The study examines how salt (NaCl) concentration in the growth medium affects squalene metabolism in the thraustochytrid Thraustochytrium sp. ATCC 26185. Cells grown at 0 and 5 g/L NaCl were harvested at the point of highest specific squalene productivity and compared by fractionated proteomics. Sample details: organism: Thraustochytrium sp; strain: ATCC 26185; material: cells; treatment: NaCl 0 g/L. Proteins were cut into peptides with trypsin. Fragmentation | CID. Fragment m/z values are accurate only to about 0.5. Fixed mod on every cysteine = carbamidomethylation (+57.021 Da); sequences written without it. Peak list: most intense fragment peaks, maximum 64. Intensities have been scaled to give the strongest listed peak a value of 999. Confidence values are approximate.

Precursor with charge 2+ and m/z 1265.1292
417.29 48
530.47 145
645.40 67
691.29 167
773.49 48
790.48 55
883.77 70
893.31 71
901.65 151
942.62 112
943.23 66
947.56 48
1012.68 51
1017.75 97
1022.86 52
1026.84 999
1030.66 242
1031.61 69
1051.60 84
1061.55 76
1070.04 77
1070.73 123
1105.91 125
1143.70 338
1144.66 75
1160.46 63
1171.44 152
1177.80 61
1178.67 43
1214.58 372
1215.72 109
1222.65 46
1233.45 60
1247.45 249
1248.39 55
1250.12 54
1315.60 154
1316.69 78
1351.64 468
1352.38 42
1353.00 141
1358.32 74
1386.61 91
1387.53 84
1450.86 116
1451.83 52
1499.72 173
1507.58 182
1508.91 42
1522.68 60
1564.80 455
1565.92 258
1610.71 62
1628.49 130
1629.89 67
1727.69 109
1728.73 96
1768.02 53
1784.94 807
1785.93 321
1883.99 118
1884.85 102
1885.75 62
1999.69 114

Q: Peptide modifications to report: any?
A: No, none.

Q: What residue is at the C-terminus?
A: Arginine (R)

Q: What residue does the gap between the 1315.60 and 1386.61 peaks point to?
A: The difference is 71.01, which corresponds to alanine (A), residue mass 71.04.

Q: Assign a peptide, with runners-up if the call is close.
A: STMASPAVGYGGVHALEQQDIIER (99%)

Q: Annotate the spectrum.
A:
mz,ion
417.29,y(3)
530.47,y(4)
645.40,y(5)
773.49,y(6)
901.65,y(7)
942.62,y(17)++
947.56,b(10)-H2O
1012.68,y(8)-H2O
1017.75,y(19)-H2O++
1026.84,y(19)++
1030.66,y(8)
1031.61,y(8) 13C
1061.55,b(12)-H2O
1070.04,y(20)++
1105.91,y(21)++
1143.70,y(9)
1144.66,y(9) 13C
1160.46,b(13)-H2O
1171.44,y(22)++
1214.58,y(10)
1215.72,y(10) 13C
1315.60,b(14)
1316.69,b(14) 13C
1351.64,y(11)
1386.61,b(15)
1387.53,b(15) 13C
1450.86,y(12)
1451.83,y(12) 13C
1499.72,b(16)
1507.58,y(13)
1564.80,y(14)
1565.92,y(14) 13C
1610.71,b(17)-H2O
1727.69,y(15)
1728.73,y(15) 13C
1768.02,y(16)-NH3
1784.94,y(16)
1785.93,y(16) 13C
1883.99,y(17)
1999.69,b(20)

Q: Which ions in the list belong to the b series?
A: b14, b15, b16 and b20.

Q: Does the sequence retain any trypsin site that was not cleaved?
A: No missed cleavages.

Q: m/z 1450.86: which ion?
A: The peak at m/z 1450.86 belongs to y(12), i.e. the last 12 residues (VHALEQQDIIER), charge 1+.